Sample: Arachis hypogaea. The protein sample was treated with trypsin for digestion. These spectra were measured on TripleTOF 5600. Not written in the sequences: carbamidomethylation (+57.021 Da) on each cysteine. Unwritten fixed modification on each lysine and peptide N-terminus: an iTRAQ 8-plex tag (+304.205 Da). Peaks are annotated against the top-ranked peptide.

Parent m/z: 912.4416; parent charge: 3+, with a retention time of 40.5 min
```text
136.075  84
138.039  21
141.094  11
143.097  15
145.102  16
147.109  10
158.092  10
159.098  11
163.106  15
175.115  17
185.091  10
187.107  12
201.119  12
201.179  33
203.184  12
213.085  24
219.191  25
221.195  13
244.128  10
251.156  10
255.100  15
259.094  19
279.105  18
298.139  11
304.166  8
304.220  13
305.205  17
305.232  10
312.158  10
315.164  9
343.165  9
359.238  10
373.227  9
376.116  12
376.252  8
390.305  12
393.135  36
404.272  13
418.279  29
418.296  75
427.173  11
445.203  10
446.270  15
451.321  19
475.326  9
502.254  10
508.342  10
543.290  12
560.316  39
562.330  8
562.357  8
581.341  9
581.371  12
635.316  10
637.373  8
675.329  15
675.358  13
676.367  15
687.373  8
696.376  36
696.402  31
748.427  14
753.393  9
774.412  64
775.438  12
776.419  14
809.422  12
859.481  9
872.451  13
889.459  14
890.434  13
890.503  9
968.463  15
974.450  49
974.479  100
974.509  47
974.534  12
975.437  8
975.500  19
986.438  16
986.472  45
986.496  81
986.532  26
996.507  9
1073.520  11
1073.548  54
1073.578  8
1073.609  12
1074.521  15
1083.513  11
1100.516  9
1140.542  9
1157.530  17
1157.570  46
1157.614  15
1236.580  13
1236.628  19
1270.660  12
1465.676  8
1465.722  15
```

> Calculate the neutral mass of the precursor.
Using (m/z − 1.00728) × 3, the mass is 2734.303 Da.

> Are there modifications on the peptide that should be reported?
Nope.

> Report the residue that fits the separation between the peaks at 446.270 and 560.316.
The step is 114.046; asparagine (N) has residue mass 114.043 and matches it.

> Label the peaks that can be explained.
974.479 b5; 136.075 immonium Y; 986.496 y9; 418.296 b1; 774.412 y7; 1073.548 b6; 1157.570 y11; 560.316 y5; 696.376 b3; 1236.628 b7; 968.463 y9-18; 675.329 y6; 446.270 y4; 1270.660 y12; 390.305 a1; 581.371 b2; 543.290 y5-17; 1083.513 y10-17; 359.238 y3; 158.092 y1-17; 312.158 PDV internal; 1100.516 y10; 315.164 NSL internal; 1140.542 y11-17; 1465.676 b9

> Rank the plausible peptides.
IYDYDVYNDLGNPDVDNSLAR - high, 99%

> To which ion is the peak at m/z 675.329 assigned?
At m/z 675.329: y6, corresponding to the last 6 residues (DNSLAR), charge 1+.

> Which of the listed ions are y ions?
y3, y4, y5, y6, y7, y9, y10, y11 and y12.

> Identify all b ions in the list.
b1, b2, b3, b5, b6, b7 and b9.

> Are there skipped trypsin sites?
Missed cleavages: none.